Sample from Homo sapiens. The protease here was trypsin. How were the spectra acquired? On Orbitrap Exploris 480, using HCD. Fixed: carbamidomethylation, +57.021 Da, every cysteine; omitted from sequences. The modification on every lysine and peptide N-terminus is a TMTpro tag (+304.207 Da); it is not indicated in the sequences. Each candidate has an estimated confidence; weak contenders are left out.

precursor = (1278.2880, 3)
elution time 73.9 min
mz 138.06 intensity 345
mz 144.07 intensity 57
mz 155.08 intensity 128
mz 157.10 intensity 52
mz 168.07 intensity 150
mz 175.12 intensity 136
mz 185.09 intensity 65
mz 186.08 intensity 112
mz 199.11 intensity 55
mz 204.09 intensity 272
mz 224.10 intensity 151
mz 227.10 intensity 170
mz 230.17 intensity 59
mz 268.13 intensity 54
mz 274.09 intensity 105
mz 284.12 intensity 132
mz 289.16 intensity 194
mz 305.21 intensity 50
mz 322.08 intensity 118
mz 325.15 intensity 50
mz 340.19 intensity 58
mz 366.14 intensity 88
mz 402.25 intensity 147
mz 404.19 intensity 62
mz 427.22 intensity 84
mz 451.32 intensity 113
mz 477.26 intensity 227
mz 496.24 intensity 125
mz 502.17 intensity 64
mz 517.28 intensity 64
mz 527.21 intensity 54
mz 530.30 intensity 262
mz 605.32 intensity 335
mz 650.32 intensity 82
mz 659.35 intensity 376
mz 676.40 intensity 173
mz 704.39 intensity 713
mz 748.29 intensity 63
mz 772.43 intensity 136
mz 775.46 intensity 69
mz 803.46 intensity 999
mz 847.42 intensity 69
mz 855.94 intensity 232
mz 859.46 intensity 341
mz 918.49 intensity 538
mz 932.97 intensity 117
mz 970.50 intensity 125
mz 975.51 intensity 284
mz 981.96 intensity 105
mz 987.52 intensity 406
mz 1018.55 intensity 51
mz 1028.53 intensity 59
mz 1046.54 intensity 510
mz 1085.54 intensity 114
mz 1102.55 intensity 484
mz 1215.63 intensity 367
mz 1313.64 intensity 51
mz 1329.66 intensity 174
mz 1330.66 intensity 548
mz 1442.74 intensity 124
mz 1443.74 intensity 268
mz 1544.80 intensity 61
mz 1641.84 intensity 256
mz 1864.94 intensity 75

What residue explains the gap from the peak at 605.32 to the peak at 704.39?
Gap 99.07: valine (V), residue mass 99.07.

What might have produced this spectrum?
GDQVVNGAGPELSTGPSPGS[Phospho]PTLDIDQSIEQLNR (near certain, 98%)

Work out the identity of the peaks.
[(155.08, "internal-GP"), (157.10, "internal-PS-CO"), (175.12, "y1+"), (185.09, "internal-PS"), (199.11, "internal-PT"), (227.10, "internal-PE"), (284.12, "internal-GPE"), (289.16, "y2+"), (305.21, "cleaved tag"), (322.08, "internal-PGS[Phospho]"), (340.19, "internal-PEL"), (402.25, "y3+"), (427.22, "internal-PELS"), (477.26, "b2+"), (530.30, "y4+"), (605.32, "b3+"), (659.35, "y5+"), (676.40, "a4+"), (704.39, "b4+"), (772.43, "y6+"), (775.46, "a5+"), (803.46, "b5+"), (855.94, "y15-H3PO4++"), (859.46, "y7+"), (932.97, "y17-H3PO4++"), (970.50, "y8-NH3+"), (981.96, "y17++"), (987.52, "y8+"), (1028.53, "b8-NH3+"), (1102.55, "y9+"), (1215.63, "y10+"), (1313.64, "y11-NH3+"), (1330.66, "y11+"), (1443.74, "y12+"), (1544.80, "y13+"), (1641.84, "y14+"), (1864.94, "y17-H3PO4+")]

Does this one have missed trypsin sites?
No, none.

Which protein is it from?
Tensin-3 (TNS3, Q68CZ2), residues 671 to 704.

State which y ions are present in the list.
y1, y2, y3, y4, y5, y6, y7, y8, y9, y10, y11, y12, y13, y14 and y17.

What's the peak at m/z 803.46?
mz=803.46; ion=b5+; description=the first 5 residues (GDQVV), charge 1+